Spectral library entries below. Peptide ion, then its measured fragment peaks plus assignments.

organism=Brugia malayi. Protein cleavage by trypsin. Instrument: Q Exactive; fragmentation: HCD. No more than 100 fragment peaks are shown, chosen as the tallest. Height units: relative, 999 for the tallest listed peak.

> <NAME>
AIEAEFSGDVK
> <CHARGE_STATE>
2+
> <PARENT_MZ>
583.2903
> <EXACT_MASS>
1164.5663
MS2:
981.447 (329) y9
978.436 (82)
963.437 (59) y9-18
881.383 (85)
852.405 (213) y8
834.410 (22)
794.411 (31)
781.367 (122) y7
763.360 (26) y7-18
734.316 (77)
732.401 (20)
719.250 (22)
652.326 (179) y6
631.349 (38)
619.286 (21)
590.206 (32)
518.185 (19)
505.259 (154) y5
504.263 (21)
503.291 (29)
489.722 (331)
478.227 (19)
475.179 (42)
475.126 (33)
418.227 (78) y4
407.154 (80) internal FSGD
385.206 (23) b4
361.206 (28) y3
360.154 (31)
360.101 (30)
359.155 (26) internal SGDV
346.138 (30)
346.086 (37)
331.159 (20)
330.127 (44) internal EAE
328.128 (23)
314.169 (95) b3
312.117 (68) internal EAE-18
307.142 (25)
292.128 (23) internal FSG
284.123 (22)
277.116 (28) internal EF
274.117 (28) internal FSG-18
263.101 (21)
260.195 (63)
260.086 (165) internal SGD
259.106 (29) internal EF-18
259.091 (26)
252.108 (21)
249.122 (49) internal EF-28
246.180 (213) y2
245.127 (36)
245.075 (53)
243.132 (39) internal IE
235.106 (68) internal FS
231.112 (61)
231.060 (62)
228.170 (24) y2-18
223.106 (44)
217.132 (134)
217.096 (26) internal FS-18
215.138 (54) internal IE-28
213.086 (31)
207.112 (51) internal FS-28
203.065 (23)
201.122 (19)
201.086 (132) internal EA
197.128 (23)
188.102 (20)
187.107 (29)
187.070 (59)
185.128 (352) b2
185.054 (23)
183.112 (19)
183.076 (115) internal EA-18
181.096 (21)
175.118 (46)
173.128 (22)
173.091 (99) internal EA-28
167.081 (30)
159.076 (110)
158.091 (30)
157.133 (999) a2
155.081 (107)
147.112 (280) y1
145.060 (30) internal SG
141.101 (32)
141.065 (110)
136.075 (126)
130.086 (205) y1-17
130.049 (40)
129.102 (230) y1-18
129.066 (29)
127.050 (18) internal SG-18
124.039 (35)
120.080 (517) imm F
110.071 (48)
103.054 (25)
102.055 (211) imm E
101.071 (30)
Confidence: 99%

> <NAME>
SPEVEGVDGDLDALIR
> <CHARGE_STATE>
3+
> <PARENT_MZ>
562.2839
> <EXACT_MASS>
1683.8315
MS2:
987.496 (64) y9
985.402 (146) b10
872.472 (71) y8
830.443 (69)
815.455 (57) y7
700.431 (186) y6
698.327 (95) b7
644.367 (100)
599.264 (132) b6
587.348 (999) y5
542.244 (155) b5
531.285 (86)
530.780 (63)
524.233 (52) b5-18
472.321 (714) y4
455.211 (56) internal PEVE
446.626 (233)
446.125 (90)
437.618 (51)
426.232 (67)
413.200 (109) b4
410.633 (78)
401.284 (279) y3
385.206 (57) a4
384.258 (80) y3-17
383.154 (56)
368.180 (100)
352.096 (54)
343.195 (59)
326.168 (211) internal PEV
314.133 (391) b3
302.148 (292)
300.154 (170) internal LDA
296.122 (148) b3-18
288.201 (219) y2
288.081 (130) internal DGD
286.137 (79) a3
283.127 (180)
280.163 (57)
271.175 (223) y2-17
268.164 (62)
254.148 (54)
240.133 (99)
230.112 (99)
229.117 (220)
227.174 (54)
227.101 (411)
217.081 (74)
215.138 (90)
213.086 (143)
212.102 (155)
211.143 (82)
205.096 (54)
203.117 (105)
201.122 (286)
199.179 (127)
199.107 (130)
197.127 (91)
187.143 (348)
187.107 (53)
187.070 (181)
185.127 (135)
185.091 (242) b2
183.148 (59)
183.112 (187)
182.080 (227)
175.118 (645) y1
173.128 (67)
173.054 (201)
170.059 (53)
167.080 (85) b2-18
165.054 (115)
159.091 (231)
159.075 (138)
158.091 (169) y1-17
157.133 (106)
157.096 (251) a2
156.112 (98)
155.117 (80)
155.080 (64)
152.056 (101)
145.060 (115)
141.101 (73)
141.065 (57)
136.075 (445)
132.101 (194)
132.080 (52)
130.086 (78)
130.064 (168)
130.049 (53)
129.102 (187)
127.050 (118)
120.080 (475)
119.049 (78)
116.070 (114)
115.086 (99)
112.087 (55) imm R-17
110.071 (152)
102.055 (224) imm E
101.071 (131)
Confidence: 99%